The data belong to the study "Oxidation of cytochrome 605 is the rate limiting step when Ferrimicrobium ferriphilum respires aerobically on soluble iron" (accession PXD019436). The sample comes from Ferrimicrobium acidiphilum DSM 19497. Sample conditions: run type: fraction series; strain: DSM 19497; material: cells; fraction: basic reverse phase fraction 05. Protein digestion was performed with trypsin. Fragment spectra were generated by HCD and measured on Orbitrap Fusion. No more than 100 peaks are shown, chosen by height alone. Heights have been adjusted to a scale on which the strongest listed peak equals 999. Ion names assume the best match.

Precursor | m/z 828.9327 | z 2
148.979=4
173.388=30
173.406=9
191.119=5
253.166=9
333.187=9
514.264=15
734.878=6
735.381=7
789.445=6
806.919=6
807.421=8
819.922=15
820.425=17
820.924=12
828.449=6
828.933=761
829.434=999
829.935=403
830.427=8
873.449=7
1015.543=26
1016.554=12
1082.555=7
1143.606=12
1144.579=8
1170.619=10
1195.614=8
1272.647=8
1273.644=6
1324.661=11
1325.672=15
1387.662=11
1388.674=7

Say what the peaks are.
[(253.166, "b2-NH3"), (333.187, "y3"), (514.264, "b4"), (789.445, "y7"), (819.922, "p-H2O²⁺"), (820.425, "p-NH3²⁺"), (820.924, "p-NH3²⁺ M+1"), (828.933, "p²⁺"), (829.434, "p²⁺ M+1"), (829.935, "p²⁺ M+2"), (1015.543, "y9"), (1016.554, "y9 M+1"), (1082.555, "b9"), (1143.606, "y10"), (1195.614, "b10"), (1272.647, "y11"), (1273.644, "y11 M+1"), (1324.661, "b11"), (1325.672, "b11 M+1"), (1387.662, "y12"), (1388.674, "y12 M+1")]

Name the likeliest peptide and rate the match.
LRDEQPETLLEASR (prob. 99%)

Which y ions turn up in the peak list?
y3, y7, y9, y10, y11 and y12.